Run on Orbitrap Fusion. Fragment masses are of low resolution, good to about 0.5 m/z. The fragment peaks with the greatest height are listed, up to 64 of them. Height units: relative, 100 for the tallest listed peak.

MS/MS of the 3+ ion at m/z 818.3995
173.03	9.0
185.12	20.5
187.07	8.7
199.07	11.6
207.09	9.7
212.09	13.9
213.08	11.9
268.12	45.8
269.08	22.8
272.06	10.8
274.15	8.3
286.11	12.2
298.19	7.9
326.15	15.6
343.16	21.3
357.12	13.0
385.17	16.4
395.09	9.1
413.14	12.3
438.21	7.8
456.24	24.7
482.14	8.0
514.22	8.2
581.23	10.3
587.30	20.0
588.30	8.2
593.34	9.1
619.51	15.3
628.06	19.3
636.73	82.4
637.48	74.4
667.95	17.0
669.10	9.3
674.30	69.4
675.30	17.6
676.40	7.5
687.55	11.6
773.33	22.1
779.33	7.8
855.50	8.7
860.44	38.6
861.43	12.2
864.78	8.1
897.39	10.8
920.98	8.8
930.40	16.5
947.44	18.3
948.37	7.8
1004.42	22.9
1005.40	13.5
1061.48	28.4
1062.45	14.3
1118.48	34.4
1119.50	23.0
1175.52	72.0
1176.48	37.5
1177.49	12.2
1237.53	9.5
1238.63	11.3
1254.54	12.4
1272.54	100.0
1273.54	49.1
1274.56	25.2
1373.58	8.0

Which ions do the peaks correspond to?
185.12 is y1 +R(+10.01); 272.06 is y2 +S; 343.16 is y3 +A; 456.24 is y4 +I; 587.30 is y5 +M; 674.30 is y6 +S; 773.33 is y7 +V; 860.44 is y8 +S; 947.44 is y9 +S; 1004.42 is y10 +G; 1061.48 is y11 +G; 1118.48 is y12 +G; 1175.52 is y13 +G; 1272.54 is y14 +P; 636.73 is y14++; 1373.58 is y15 +T; 687.55 is y15++; 173.03 is b2 +AT; 286.11 is b3 +L; 385.17 is b4 +V; 514.22 is b5 +E; 326.15 is y3-NH3; 438.21 is y4-H2O; 930.40 is y9-NH3; 1254.54 is y14-H2O; 268.12 is b3-H2O; 675.30 is y6 isotope; 861.43 is y8 isotope; 948.37 is y9 isotope; 1005.40 is y10 isotope; 1119.50 is y12 isotope; 1176.48 is y13 isotope; 1273.54 is y14 isotope

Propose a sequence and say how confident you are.
ATLVESSTSGFTPGGGGSSVSMIASR(+10.01) (very high, 99%)

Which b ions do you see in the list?
b2, b3, b4 and b5.